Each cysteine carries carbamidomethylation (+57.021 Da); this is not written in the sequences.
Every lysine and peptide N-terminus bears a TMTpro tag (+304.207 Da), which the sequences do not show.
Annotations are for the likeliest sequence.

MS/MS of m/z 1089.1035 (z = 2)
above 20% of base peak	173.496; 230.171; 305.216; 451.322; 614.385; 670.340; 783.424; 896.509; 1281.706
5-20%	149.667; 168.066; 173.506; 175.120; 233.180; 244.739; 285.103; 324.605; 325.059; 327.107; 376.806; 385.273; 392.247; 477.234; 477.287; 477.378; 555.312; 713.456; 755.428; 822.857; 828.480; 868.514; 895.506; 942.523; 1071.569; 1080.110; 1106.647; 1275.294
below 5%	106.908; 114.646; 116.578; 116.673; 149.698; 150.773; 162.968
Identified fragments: y1 = 451.322; y2 = 614.385; y3 = 713.456; y4 = 828.480; y5 = 942.523; y6 = 1071.569; y8 = 1281.706; b1 = 392.247; b2 = 555.312; b3 = 670.340; b4 = 783.424; b5 = 896.509; b7 = 1106.647; a4 = 755.428; a5 = 868.514; parent-H2O++ = 1080.110; whole tag = 305.216
Likeliest peptide: SYDLLPIENDVYK [almost certain]
Modifications: only the fixed ones
Elemental formula: C88[13C]14H159N17[15N]4O30
Error: +0.5 ppm
Backbone bonds with an ion: 11 of 12
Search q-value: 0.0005
Protein: Syntaxin-binding protein 1 (Stxbp1, O08599)
Protein positions: 253-265
Species: Mus musculus
Measured neutral mass: 2176.192 Da
Peptide ends: one end was not made by the enzyme
Residues whose order the peaks leave open: P6-I7

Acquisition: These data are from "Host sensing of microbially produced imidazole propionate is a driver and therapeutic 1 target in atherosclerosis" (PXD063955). The sample was obtained from Mus musculus. Enzyme used for proteolysis: trypsin. MS instrument: Orbitrap Fusion | fragmentation: HCD.